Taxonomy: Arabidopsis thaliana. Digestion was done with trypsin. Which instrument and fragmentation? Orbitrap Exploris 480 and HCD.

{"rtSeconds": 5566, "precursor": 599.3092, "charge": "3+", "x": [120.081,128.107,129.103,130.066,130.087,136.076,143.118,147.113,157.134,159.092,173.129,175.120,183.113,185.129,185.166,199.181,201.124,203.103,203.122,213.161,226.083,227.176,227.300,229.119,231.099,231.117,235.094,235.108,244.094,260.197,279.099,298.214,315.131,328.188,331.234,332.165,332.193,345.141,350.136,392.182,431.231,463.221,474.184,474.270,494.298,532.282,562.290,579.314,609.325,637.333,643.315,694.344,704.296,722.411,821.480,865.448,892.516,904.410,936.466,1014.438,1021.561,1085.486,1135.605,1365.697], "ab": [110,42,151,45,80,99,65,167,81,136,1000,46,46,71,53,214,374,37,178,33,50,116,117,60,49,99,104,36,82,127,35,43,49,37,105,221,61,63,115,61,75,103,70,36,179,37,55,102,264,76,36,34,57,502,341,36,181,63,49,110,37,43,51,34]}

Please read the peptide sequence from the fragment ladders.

The precursor ion (m/z 599.3092, charge 3+) has a neutral mass of 1794.906 Da.

Beginning at water plus a proton (19.018), read the y ions from the C-terminus:
y1 147.113: +128.095 = K
y2 260.197: +113.084 = L/I
y3 331.234: +71.037 = A
y4 494.298: +163.064 = Y
y5 609.325: +115.027 = D
y6 722.411: +113.086 = L/I
y7 821.480: +99.069 = V
y8 892.516: +71.036 = A
y9 1021.561: +129.045 = E
y10 1135.605: +114.044 = N
y12 1365.697: +230.092 = a mass that would fit E + T, or M + V
From the last y ion up to MH+: 430.22 = a gap of unknown composition

The b series is read from the N-terminus and starts from a proton (1.007):
b2 201.124: +200.117 = a mass that would fit L/I + S, or T + V
b3 332.165: +131.041 = M
b4 431.231: +99.066 = V
b5 532.282: +101.051 = T
b(n) 904.410: +372.128 = a gap of unknown composition

From b 532.282, y 1135.605 and the neutral mass: 129.03 = E

These singly charged ions give only part of the sequence: <200.117>MVTENEAVLDYALK. L stands for leucine or isoleucine, which have the same mass.

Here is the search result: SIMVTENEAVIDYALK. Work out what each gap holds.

SI accounts for the 200.117 gap (calc. 200.116).
The whole peptide comes to 1794.907 Da, against 1794.906 measured.

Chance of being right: 0.99
Fragment matches:
- 129.103: y(1)-H2O
- 130.087: y(1)-NH3
- 136.076: Imm-Y
- 147.113: y(1)
- 157.134: internal AL-CO
- 173.129: a(2)
- 183.113: b(2)-H2O
- 185.129: internal AL
- 185.166: internal VI-CO
- 201.124: b(2)
- 203.103: internal TE-CO
- 203.122: internal MV-CO
- 213.161: internal VI
- 226.083: internal EN-H2O
- 229.119: internal ID
- 231.099: internal TE
- 231.117: internal MV
- 235.108: internal YA
- 244.094: internal EN
- 260.197: y(2)
- 279.099: internal DY
- 315.131: internal NEA
- 328.188: internal VID
- 331.234: y(3)
- 332.165: b(3)
- 345.141: internal TEN
- 350.136: internal DYA
- 392.182: internal IDY
- 431.231: b(4)
- 463.221: internal IDYA
- 474.184: internal TENE
- 494.298: y(4)
- 532.282: b(5)
- 609.325: y(5)
- 643.315: b(6)-H2O
- 722.411: y(6)
- 821.480: y(7)
- 892.516: y(8)
- 904.410: b(8)
- 1021.561: y(9)
- 1135.605: y(10)
- 1365.697: y(12)